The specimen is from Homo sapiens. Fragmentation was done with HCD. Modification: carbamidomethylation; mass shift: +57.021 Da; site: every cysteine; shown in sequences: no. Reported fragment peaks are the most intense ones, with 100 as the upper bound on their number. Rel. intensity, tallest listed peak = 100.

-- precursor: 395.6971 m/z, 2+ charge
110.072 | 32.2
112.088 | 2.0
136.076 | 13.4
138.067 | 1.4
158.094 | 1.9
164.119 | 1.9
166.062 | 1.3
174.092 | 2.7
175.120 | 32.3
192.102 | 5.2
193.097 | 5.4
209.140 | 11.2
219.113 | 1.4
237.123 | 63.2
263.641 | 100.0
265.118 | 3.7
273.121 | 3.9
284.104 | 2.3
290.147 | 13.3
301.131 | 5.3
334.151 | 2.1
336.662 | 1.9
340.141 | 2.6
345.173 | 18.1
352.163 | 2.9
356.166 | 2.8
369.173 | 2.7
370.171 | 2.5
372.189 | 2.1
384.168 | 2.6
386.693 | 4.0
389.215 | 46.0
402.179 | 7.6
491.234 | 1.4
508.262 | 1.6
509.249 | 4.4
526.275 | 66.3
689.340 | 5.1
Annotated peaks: 175.12 is y1 +R; 290.15 is y2 +D; 389.22 is y3 +V; 526.28 is y4 +H; 263.64 is y4^2; 689.34 is y5 +Y; 345.17 is y5^2; 265.12 is b2 +TY; 402.18 is b3 +H; 158.09 is y1-NH3; 273.12 is y2-NH3; 372.19 is y3-NH3; 508.26 is y4-H2O; 509.25 is y4-NH3; 336.66 is y5-NH3^2; 384.17 is b3-H2O; 237.12 is a2; 386.69 is p-H2O^2; 301.13 is YH internal; 352.16 is HVD internal; 110.07 is H immonium; 112.09 is R-NH3 immonium; 136.08 is Y immonium
ID: TYHVDR
Estimated probability: 99%
Mods: none; Chemical formula: C34H51N11O11; Intensity explained: 90%; Bonds covered: 5 of 5